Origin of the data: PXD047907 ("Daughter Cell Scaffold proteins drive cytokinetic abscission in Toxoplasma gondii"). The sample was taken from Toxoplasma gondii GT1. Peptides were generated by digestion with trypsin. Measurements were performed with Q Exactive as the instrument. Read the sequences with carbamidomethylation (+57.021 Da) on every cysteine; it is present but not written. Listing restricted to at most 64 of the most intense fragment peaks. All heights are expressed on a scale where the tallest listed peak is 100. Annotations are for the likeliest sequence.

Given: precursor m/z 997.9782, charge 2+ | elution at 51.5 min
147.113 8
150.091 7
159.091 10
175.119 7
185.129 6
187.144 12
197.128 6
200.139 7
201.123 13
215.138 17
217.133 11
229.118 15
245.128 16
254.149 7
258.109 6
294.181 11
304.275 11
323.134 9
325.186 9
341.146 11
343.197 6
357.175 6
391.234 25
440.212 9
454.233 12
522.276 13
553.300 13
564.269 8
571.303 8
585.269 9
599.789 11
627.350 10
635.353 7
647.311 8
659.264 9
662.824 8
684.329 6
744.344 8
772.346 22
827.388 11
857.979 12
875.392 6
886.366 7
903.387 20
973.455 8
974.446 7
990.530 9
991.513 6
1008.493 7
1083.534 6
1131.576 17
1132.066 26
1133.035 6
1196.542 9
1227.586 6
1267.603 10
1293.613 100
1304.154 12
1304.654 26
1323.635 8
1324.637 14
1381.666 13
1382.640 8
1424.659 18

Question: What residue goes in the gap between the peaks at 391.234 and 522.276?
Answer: The gap amounts to 131.042; the matching residue is methionine (M) at residue mass 131.040.

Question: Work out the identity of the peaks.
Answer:
y1 147.11
a2 201.12
b2 229.12
int(EAG) 258.11
y2 294.18
int(AGTL) 343.20
b4 357.18
y3 391.23
b5-H2O 440.21
y4 522.28
b6-H2O 553.30
b6 571.30
y5 635.35
y11^2+ 647.31
int(PGMNCV) 659.26
b7-H2O 684.33
y8 1008.49
y10 1196.54
y11 1293.61
y12 1424.66

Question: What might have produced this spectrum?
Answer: VEAGTLMPGMNCVLMPFK - near certain

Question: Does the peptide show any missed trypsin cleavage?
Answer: No missed sites.

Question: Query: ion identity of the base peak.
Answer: m/z 1293.613: y11, the last 11 residues (PGMNCVLMPFK), charge 1+.

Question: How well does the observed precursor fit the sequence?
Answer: Using the theoretical m/z of 997.9822, one obtains an error of -4.0 ppm.